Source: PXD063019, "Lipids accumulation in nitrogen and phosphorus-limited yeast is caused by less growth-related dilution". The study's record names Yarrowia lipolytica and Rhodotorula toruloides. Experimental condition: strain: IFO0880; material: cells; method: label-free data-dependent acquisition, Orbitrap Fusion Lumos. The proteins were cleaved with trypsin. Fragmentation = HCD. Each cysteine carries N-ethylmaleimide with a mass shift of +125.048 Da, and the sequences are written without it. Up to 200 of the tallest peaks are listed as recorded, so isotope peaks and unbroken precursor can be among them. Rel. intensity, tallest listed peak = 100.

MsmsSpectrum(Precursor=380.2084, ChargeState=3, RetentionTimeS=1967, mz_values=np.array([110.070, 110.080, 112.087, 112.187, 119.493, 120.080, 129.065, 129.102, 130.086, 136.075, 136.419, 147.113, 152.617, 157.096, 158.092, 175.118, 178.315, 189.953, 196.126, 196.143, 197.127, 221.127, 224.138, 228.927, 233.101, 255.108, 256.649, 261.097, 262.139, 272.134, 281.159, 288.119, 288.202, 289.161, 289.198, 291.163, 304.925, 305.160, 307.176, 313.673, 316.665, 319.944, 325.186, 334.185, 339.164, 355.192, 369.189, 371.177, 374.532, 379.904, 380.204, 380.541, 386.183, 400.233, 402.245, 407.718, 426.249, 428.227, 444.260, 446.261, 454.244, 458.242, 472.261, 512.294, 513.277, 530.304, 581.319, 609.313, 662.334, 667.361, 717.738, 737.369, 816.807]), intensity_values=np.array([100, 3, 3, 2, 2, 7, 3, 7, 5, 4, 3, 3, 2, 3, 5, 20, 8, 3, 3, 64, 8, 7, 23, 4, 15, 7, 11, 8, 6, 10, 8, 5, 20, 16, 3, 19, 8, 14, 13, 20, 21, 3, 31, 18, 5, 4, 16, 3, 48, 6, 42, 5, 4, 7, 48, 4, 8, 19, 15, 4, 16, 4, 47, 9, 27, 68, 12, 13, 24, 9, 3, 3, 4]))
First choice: QIT[Dehydrated]FHQINR
Posterior probability: 0.50
Observed mass: 1137.603 Da
Peak labels:
- y1, 175.118
- y2, 289.161
- y3, 402.245
- y4, 530.304
- y5, 667.361
- y5++, 334.185
- y6++, 407.718
- b3, 325.186
- b5, 609.313
- b5++, 305.160
- b6, 737.369
- b6++, 369.189
- y1-NH3, 158.092
- y2-NH3, 272.134
- y4-H2O, 512.294
- y4-NH3, 513.277
- b2-H2O, 224.138
- b3-H2O, 307.176
- b4-H2O, 454.244
- a5, 581.319
- precursor-NH3+++, 374.532
- precursor+++, 380.204
- internal IT[Dehydrated], 197.127
- Imm-H, 110.070
- Imm-R-NH3, 112.087
- Imm-F, 120.080
- precursor+++ 13C, 380.541